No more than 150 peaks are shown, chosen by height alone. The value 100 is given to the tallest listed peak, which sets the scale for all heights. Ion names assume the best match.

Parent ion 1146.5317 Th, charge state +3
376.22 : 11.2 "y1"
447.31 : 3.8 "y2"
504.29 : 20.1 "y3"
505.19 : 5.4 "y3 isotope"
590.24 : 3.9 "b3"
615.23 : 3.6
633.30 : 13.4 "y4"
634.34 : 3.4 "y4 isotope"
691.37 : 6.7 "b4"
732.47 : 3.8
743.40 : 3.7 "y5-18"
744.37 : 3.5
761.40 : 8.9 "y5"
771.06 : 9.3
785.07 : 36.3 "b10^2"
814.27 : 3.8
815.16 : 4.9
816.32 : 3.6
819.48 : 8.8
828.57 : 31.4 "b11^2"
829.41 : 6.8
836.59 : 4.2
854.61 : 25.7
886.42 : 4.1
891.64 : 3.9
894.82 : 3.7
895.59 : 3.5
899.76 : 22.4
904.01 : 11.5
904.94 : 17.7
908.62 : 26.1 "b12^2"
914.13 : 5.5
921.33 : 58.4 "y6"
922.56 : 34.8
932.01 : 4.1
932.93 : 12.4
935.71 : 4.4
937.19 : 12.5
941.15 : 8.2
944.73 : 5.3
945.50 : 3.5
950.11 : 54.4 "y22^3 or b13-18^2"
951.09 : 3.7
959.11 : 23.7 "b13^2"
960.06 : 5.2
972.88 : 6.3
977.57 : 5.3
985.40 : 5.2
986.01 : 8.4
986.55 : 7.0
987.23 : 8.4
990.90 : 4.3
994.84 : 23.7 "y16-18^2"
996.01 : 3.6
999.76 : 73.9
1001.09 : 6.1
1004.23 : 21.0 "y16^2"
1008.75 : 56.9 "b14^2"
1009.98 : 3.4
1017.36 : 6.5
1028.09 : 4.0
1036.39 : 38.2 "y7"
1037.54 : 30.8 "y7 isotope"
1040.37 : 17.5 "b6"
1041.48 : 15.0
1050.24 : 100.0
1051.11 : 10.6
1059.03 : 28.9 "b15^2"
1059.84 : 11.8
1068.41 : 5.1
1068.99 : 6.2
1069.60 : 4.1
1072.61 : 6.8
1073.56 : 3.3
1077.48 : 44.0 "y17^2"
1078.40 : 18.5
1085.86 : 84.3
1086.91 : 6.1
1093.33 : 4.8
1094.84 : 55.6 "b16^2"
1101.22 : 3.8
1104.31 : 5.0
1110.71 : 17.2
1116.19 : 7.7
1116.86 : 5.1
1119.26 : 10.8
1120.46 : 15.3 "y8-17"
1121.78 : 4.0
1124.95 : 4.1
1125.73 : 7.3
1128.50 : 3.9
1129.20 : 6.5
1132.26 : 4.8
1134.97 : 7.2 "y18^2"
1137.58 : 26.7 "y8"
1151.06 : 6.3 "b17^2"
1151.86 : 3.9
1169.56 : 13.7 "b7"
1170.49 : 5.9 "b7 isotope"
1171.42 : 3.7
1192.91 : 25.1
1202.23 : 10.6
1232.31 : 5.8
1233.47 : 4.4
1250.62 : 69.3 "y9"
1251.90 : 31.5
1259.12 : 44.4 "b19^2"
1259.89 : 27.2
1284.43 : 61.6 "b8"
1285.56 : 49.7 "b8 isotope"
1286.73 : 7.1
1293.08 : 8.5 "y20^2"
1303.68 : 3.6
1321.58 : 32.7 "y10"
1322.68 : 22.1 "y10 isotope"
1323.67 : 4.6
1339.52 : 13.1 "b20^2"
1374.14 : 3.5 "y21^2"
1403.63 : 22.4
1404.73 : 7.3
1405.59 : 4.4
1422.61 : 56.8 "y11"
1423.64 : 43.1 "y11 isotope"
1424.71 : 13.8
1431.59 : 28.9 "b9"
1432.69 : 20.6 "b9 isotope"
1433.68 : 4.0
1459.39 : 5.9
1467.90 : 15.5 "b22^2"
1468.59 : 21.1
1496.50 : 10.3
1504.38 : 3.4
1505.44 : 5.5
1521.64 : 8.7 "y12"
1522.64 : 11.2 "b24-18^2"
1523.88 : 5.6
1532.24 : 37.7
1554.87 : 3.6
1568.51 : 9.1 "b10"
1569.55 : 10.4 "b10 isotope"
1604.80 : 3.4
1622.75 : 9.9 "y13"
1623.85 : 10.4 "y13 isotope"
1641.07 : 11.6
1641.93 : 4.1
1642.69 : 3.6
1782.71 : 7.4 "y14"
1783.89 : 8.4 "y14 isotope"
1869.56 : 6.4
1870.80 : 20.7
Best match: (tmt)-TVC(cam)TYWEDFHSC(cam)TVTALTDC(cam)QEGAK(tmt) (0.99)
Mods: a TMT 6/10/11-plex tag on the N-terminus, carbamidomethylation on C3, carbamidomethylation on C12, carbamidomethylation on C20 and a TMT 6/10/11-plex tag on K25
Chemical formula: C142[13C]8H227N35[15N]2O49S3
Calculated monoisotopic mass: 3436.5780 Da
Precursor error: -1.4 ppm
Matched intensity: 54%
Bonds covered: 22 of 24
Protein: Neuritin (Nrn1, Q8CFV4)
Species: Mus musculus
Precursor neutral mass: 3436.573 Da
Order not shown by the fragments: T1-C3

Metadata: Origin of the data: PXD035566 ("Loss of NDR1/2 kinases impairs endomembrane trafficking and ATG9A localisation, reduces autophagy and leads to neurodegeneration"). Source species: Mus musculus. Experimental condition: strain: C57BL/6J background; material: hippocampus; time: postnatal day 20; extract: total proteome (phospho-enrichment flow-through), high-pH reversed-phase fraction; tmt mix: 5 control and 5 Ndr1/2 double knockout hippocampi; fraction: high-pH fraction 4. The protein sample was treated with trypsin for digestion. Instrument and fragmentation method: Orbitrap Eclipse, CID. Low-resolution MS/MS; allow 0.5 m/z on fragment masses.